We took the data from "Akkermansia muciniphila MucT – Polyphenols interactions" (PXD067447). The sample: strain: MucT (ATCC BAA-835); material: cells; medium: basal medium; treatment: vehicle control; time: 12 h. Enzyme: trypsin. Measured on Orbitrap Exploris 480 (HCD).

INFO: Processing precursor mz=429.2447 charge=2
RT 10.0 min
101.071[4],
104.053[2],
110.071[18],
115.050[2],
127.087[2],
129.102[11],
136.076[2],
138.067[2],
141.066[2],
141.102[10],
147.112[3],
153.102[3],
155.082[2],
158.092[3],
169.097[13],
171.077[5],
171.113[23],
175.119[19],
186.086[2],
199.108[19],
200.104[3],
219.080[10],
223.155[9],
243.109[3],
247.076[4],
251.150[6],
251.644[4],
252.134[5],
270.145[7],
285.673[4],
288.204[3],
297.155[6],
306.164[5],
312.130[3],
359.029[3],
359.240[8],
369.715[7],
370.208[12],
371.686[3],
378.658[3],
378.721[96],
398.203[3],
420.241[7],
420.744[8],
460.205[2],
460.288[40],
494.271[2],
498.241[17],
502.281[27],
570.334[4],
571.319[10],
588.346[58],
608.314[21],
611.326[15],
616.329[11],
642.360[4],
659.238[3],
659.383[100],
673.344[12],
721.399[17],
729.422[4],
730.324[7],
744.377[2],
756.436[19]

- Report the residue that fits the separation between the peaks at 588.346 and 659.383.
  Observed difference: 71.037. Matching residue: alanine (A). Residue mass: 71.037.

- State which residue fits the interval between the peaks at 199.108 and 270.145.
  For a gap of 71.037, the match is alanine (A), with residue mass 71.037.

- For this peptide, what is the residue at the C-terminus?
  R, that is, arginine.

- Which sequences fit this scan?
  TPAQTALR
Confidence in the match: 99%
Runners-up: none

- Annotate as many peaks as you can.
  101.07 immonium Q
141.10 int PA-28
158.09 y(1)-17
169.10 int PA
171.11 a(2)
175.12 y(1)
199.11 b(2)
200.10 int AQ
252.13 b(3)-18
270.15 b(3)
285.67 y(5)-18^2+
288.20 y(2)
297.16 int PAQ
359.24 y(3)
369.72 y(7)-18^2+
370.21 y(7)-17^2+
378.72 y(7)^2+
398.20 b(4)
420.24 precursor-18^2+
460.29 y(4)
570.33 y(5)-18
571.32 y(5)-17
588.35 y(5)
642.36 y(6)-17
659.38 y(6)
756.44 y(7)
Probably mixed in: GGAGNPVMR (2+), giving b(2) 115.05, b(3) 186.09, b(4) 243.11, y(4) 502.28, y(6) 673.34, y(7) 744.38